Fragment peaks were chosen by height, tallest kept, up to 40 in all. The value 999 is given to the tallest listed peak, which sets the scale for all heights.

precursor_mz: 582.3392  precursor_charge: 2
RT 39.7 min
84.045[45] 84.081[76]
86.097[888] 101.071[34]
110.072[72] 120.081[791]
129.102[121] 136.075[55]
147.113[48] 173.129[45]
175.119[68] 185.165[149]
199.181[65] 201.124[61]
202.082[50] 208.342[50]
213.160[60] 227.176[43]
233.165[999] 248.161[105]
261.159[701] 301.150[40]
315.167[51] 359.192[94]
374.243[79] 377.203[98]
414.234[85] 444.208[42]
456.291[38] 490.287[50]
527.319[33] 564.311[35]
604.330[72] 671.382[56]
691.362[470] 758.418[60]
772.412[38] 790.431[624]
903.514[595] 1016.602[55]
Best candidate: FLIVSNIETK (near certain, 99%)
Elemental formula: C54H90N12O16
Calculated monoisotopic mass: 1162.6598 Da
Mass error: +3.5 ppm
Share of listed intensity explained: 91%
Backbone bonds with an ion: 9 of 9
Annotated peaks:
| m/z | ion |
|---|---|
| 84.045 | immonium E-H2O |
| 84.081 | immonium K-NH3 |
| 86.097 | immonium L/I |
| 120.081 | immonium F |
| 129.102 | y1-H2O+ |
| 147.113 | y1+ |
| 185.165 | IV-CO internal |
| 199.181 | LI-CO internal |
| 202.082 | SN internal |
| 213.160 | IV internal |
| 227.176 | LI internal |
| 233.165 | a2+ |
| 248.161 | y2+ |
| 261.159 | b2+ |
| 301.150 | VSN internal |
| 315.167 | SNI internal |
| 359.192 | y3-H2O+ |
| 374.243 | b3+ |
| 377.203 | y3+ |
| 414.234 | IVSN internal |
| 444.208 | SNIE internal |
| 490.287 | y4+ |
| 604.330 | y5+ |
| 691.362 | y6+ |
| 790.431 | y7+ |
| 903.514 | y8+ |
| 1016.602 | y9+ |

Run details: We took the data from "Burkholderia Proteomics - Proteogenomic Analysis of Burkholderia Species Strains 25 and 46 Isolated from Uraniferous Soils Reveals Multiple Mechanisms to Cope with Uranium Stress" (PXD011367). Organism of origin: Burkholderia sp. H5.7(2011). Two Burkholderia strains isolated from uranium-contaminated soil were grown in microcosms with or without uranyl nitrate to study how they cope with uranium stress. Cell proteomes from treated and untreated cultures at day 1, the time of maximum uranium depletion, were compared by label-free shotgun proteomics alongside genome sequencing. Sample details: strain: SRS-46; genome: SAMN08567954; material: cells; treatment: uranyl nitrate; dose: 1000 µM uranium; time: 1 day; medium: 4 M medium with 0.04% yeast extract. Digested with trypsin. The measurements were made on Q Exactive.